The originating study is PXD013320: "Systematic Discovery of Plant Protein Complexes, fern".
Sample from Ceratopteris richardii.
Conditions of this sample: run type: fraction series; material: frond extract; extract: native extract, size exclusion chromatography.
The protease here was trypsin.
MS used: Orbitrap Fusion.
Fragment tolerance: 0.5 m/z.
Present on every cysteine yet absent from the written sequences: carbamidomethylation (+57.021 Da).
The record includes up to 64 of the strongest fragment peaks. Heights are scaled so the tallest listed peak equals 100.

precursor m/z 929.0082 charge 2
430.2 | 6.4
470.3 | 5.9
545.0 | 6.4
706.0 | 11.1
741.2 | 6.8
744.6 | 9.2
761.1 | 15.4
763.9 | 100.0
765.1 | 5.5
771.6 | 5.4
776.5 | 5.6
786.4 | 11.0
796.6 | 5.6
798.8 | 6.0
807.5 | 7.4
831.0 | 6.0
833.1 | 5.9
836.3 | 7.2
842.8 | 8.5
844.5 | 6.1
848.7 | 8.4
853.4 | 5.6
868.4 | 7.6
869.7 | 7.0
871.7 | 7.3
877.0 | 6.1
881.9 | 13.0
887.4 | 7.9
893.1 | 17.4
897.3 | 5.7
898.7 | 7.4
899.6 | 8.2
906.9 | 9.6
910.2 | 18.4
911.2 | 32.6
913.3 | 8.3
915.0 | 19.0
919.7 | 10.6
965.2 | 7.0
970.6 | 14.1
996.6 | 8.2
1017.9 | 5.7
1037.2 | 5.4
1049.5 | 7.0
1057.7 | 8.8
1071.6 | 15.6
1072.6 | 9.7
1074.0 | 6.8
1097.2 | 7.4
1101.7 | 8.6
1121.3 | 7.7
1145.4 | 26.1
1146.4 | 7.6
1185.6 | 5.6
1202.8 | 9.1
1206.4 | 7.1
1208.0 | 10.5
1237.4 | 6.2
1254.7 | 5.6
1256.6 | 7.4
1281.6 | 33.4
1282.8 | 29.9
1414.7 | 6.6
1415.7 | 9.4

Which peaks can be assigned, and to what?
706.0 → y13^2+
786.4 → b7
887.4 → b8
899.6 → y8
970.6 → y9
1071.6 → y10
1072.6 → b10
1281.6 → y12
1282.8 → y12 isotope

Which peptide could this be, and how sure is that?
FIADEPITANELLAAIR
ID confidence: firm